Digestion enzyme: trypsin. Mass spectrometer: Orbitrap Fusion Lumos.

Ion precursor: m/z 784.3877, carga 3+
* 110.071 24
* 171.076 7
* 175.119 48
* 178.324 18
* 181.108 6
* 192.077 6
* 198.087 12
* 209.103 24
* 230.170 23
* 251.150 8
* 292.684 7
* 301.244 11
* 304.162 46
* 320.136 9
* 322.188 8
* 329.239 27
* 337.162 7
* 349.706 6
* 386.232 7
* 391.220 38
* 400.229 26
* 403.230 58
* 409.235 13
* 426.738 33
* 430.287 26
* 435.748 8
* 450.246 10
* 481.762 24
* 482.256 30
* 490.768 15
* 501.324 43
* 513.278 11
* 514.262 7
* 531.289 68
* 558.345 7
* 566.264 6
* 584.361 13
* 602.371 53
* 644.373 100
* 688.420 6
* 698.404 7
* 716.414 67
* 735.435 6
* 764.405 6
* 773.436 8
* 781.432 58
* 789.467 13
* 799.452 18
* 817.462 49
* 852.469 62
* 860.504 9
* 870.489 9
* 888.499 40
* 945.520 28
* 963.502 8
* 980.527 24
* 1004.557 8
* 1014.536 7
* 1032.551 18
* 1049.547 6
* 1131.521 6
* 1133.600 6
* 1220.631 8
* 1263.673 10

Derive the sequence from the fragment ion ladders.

With a charge of 3+, the precursor at m/z 784.3877 amounts to 2350.141 Da as a neutral molecule.

From a start of water plus a proton (19.018), the y ions read from the C-terminal end:
y1 175.119: +156.101 = R
y2 304.162: +129.043 = E
y3 403.230: +99.068 = V
y4 531.289: +128.059 = Q
y5 644.373: +113.084 = L/I
y6 781.432: +137.059 = H
y7 852.469: +71.037 = A
y8 980.527: +128.058 = Q
y9 1131.521: +150.994 = C(+47.98)
Gap between the last y ion and the whole peptide (MH+): 1219.63 = a gap that this step does not resolve

b series | from N-terminus | start H+ (1.007):
b1 329.239: +328.232 = V with the terminal +229.16
b2 430.287: +101.048 = T
b3 501.324: +71.037 = A
b4 602.371: +101.047 = T
b5 716.414: +114.043 = N
b6 817.462: +101.048 = T
b7 888.499: +71.037 = A
b8 945.520: +57.021 = G
b9 1032.551: +87.031 = S
b10 1133.600: +101.049 = T
b11 1220.631: +87.031 = S

Answer: the peptide is (tmt)-VTATNTAGSTSC(triox)QAHLQVER, with calculated mass 2350.139 Da. These steps cannot tell L from I.

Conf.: fairly high, 90%
Assignments: 175.12 (y(1)); 304.16 (y(2)); 403.23 (y(3)); 531.29 (y(4)); 644.37 (y(5)); 781.43 (y(6)); 391.22 (y(6)++); 852.47 (y(7)); 426.74 (y(7)++); 980.53 (y(8)); 490.77 (y(8)++); 1131.52 (y(9)); 566.26 (y(9)++); 329.24 (b(1)); 430.29 (b(2)); 501.32 (b(3)); 602.37 (b(4)); 716.41 (b(5)); 817.46 (b(6)); 888.50 (b(7)); 945.52 (b(8)); 1032.55 (b(9)); 1133.60 (b(10)); 1220.63 (b(11)); 513.28 (y(4)-H2O); 514.26 (y(4)-NH3); 764.41 (y(6)-NH3); 963.50 (y(8)-NH3); 481.76 (y(8)-H2O++); 482.26 (y(8)-NH3++); 584.36 (b(4)-H2O); 698.40 (b(5)-H2O); 799.45 (b(6)-H2O); 870.49 (b(7)-H2O); 1014.54 (b(9)-H2O); 301.24 (a(1)); 688.42 (a(5)); 789.47 (a(6)); 860.50 (a(7)); 1004.56 (a(9)); 181.11 (AH-CO internal); 209.10 (AH internal); 251.15 (HL internal); 322.19 (AHL internal); 337.16 (QAH internal); 450.25 (QAHL internal); 110.07 (immonium H); 230.17 (whole tag)